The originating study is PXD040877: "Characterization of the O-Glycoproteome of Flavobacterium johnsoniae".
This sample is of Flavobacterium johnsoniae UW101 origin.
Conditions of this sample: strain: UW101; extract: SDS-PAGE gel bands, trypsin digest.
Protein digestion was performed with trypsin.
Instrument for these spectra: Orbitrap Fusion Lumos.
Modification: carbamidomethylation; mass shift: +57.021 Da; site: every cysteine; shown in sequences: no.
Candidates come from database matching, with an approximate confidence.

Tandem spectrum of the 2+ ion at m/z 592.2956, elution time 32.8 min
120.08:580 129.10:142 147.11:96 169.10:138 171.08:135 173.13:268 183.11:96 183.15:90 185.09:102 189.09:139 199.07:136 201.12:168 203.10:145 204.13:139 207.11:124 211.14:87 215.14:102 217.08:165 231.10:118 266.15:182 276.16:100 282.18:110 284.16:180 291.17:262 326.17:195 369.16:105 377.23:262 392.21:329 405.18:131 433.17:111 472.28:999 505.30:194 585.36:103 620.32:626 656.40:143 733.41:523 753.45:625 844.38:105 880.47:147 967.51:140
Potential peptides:
1) ESSFIDITSGK - 99%
Mods: none
Chemical formula: C51H82N12O20
Calculated monoisotopic mass: 1182.5768 Da
Mass error: -0.2 ppm
Matched intensity: 45%
Backbone bonds with an ion: 9 of 10
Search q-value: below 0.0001
Source protein: VWFA domain-containing protein (Fjoh_2058, A5FI82)
Measured neutral mass: 1182.577 Da
Residues whose order the peaks leave open: E1-S2
Peak identities: 120.08 immonium F; 129.10 y1-H2O; 147.11 y1; 189.09 a2; 199.07 b2-H2O; 204.13 y2; 215.14 IT internal; 217.08 b2; 291.17 y3; 392.21 y4; 433.17 b4-H2O; 505.30 y5; 620.32 y6; 733.41 y7; 880.47 y8; 967.51 y9